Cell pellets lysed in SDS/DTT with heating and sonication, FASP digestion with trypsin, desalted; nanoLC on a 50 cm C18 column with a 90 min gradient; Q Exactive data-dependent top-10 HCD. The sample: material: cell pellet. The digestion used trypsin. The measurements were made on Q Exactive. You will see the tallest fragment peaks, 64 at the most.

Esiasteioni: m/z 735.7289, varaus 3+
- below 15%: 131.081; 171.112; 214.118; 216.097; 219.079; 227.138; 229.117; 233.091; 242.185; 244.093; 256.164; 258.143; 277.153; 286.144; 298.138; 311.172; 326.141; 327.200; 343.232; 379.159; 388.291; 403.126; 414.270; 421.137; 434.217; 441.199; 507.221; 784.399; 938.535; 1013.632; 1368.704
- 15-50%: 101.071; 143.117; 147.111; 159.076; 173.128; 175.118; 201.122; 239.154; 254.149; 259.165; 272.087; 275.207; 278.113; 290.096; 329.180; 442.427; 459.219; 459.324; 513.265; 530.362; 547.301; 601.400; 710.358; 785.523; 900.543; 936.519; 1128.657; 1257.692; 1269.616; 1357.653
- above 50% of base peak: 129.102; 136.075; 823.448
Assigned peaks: immonium Y (136.075); y1-H2O (129.102); y6 (601.400); b2 (159.076); b4 (329.180); y9 (900.543); y2 (275.207); y11 (1128.657); b3-H2O (254.149); y5 (530.362); y12 (1257.692); y8 (785.523); immonium Q (101.071); y4 (459.324); y1 (147.111); b4-H2O (311.172); int(ALA) (256.164); y13-NH3 (1368.704); int(SLG) (258.143); y10 (1013.632); y3 (388.291); a2 (131.081); int(AAA) (214.118); int(YNT) (379.159); int(ALAA) (327.200)
Assignment: ASLGIYNTQEDIDALAAALKK
Confidence in the match: 99%
Formula: C97H161N25O33 | Monoisotopic mass: 2204.1689 Da | Precursor error: -1.8 ppm | Share of listed intensity explained: 50% | Cleavages seen: 13 of 20 | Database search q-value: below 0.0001 | Measured neutral mass: 2204.165 Da | Order taken from the database: A1-S2, L3-G4, I5-Q9, A14-L15
Looks chimeric with: ISDSMILYLMQR/2 at m/z 735.38, with y1 (175.118); b2 (201.122); y3 (434.217); y4 (547.301); y5 (710.358); y6 (823.448)